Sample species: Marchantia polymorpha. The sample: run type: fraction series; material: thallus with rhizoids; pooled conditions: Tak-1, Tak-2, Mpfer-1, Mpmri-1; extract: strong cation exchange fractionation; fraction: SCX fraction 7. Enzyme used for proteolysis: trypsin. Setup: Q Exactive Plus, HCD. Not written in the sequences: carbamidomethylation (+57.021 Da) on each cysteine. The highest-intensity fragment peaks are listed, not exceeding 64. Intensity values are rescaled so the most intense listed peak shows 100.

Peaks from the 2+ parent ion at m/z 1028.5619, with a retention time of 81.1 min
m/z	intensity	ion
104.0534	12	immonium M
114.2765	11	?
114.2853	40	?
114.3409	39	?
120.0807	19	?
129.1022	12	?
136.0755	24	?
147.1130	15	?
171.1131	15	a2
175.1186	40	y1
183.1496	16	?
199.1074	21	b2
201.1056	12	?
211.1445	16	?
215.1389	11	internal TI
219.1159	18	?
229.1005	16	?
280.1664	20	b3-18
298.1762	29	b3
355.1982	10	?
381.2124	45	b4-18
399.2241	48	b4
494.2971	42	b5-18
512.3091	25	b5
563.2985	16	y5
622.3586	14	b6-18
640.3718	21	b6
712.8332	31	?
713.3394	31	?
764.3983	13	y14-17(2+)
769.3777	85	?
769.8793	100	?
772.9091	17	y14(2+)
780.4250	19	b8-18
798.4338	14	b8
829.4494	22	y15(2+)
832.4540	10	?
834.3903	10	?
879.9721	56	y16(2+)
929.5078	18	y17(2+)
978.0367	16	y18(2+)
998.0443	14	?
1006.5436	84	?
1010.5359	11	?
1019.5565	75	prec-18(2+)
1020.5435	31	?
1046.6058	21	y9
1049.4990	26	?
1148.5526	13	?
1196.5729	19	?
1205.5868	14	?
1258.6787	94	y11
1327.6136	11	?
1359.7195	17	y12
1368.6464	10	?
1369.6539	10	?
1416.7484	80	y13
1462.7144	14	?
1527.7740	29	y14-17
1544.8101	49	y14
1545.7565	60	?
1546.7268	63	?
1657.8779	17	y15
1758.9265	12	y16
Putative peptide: TPVTIQGTPDKEIISMVAR
Match probability: 99%
Other contenders: none in contention
Monoisotopic mass: 2055.1034 Da
Matched intensity: 51%
Bonds covered: 11 of 18
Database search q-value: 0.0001
Measured neutral mass: 2055.109 Da
Order taken from the database: P9-D10, K11-I14, S15-A18